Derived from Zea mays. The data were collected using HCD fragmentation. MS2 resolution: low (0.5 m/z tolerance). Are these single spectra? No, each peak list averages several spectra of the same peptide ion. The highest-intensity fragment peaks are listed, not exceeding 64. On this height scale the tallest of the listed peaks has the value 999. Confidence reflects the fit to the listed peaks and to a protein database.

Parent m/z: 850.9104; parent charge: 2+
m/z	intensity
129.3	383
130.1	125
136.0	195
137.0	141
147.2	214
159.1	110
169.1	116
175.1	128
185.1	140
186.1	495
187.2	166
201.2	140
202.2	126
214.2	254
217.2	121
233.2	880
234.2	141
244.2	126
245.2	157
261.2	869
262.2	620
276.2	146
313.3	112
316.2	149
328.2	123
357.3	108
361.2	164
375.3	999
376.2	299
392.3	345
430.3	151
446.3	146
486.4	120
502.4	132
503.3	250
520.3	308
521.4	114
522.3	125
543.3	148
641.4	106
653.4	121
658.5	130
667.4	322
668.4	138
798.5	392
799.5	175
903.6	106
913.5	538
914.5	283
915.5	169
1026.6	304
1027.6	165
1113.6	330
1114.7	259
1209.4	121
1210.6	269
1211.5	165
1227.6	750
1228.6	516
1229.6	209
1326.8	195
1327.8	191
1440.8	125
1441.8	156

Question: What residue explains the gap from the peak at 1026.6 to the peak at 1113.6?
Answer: A residue mass of 87.0, that of serine (S), matches the observed gap of 87.0.

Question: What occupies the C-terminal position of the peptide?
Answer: Lysine, written K.

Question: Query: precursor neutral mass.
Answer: 1699.806 Da; that is (m/z − 1.00728) times 2.

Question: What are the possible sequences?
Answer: IFNVNSIDMFQMNK
How sure: confident

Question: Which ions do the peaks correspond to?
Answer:
mz,ion
147.2,y1
233.2,a2
244.2,y2-NH3 or b2-NH3
261.2,y2 or b2
357.3,b3-H2O
375.3,b3
376.2,b3 isotope
392.3,y3
446.3,a4
502.4,y4-H2O
503.3,y4-NH3
520.3,y4
521.4,y4 isotope
658.5,b6-NH3
667.4,y5
668.4,y5 isotope
798.5,y6
799.5,y6 isotope
903.6,b8
913.5,y7
914.5,y7 isotope
1026.6,y8
1027.6,y8 isotope
1113.6,y9
1114.7,y9 isotope
1210.6,y10-NH3
1211.5,y10-NH3 isotope
1227.6,y10
1228.6,y10 isotope
1326.8,y11
1327.8,y11 isotope
1440.8,y12 or b12

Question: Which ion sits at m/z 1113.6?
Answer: The ion y9 gives the peak at m/z 1113.6; it corresponds to the last 9 residues (SIDMFQMNK), charge 1+.

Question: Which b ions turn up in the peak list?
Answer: b3 and b8.